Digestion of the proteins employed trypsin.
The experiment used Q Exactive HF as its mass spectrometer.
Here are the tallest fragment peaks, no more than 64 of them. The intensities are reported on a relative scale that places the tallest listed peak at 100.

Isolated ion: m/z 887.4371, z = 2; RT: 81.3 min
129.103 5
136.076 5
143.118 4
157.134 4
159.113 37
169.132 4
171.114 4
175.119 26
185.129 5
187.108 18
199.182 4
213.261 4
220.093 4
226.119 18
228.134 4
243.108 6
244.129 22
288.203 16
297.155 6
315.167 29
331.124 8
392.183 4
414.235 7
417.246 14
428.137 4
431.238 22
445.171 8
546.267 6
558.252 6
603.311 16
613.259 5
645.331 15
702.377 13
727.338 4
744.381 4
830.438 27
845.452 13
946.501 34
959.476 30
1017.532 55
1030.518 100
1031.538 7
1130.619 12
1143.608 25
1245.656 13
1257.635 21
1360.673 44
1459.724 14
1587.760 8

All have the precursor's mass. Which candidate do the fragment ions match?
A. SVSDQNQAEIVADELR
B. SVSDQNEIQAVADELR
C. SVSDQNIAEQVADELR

Candidate C.

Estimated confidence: high
Annotation:
143.118	VA-CO internal
157.134	IA-CO internal
159.113	a2
171.114	VA internal
175.119	y1
185.129	IA internal
187.108	b2
228.134	NI internal
243.108	QN internal
288.203	y2
331.124	SDQ internal
417.246	y3
445.171	SDQN internal
603.311	y5
613.259	b6-H2O
702.377	y6
830.438	y7
959.476	y8
1030.518	y9
1143.608	y10
1257.635	y11
1587.760	y14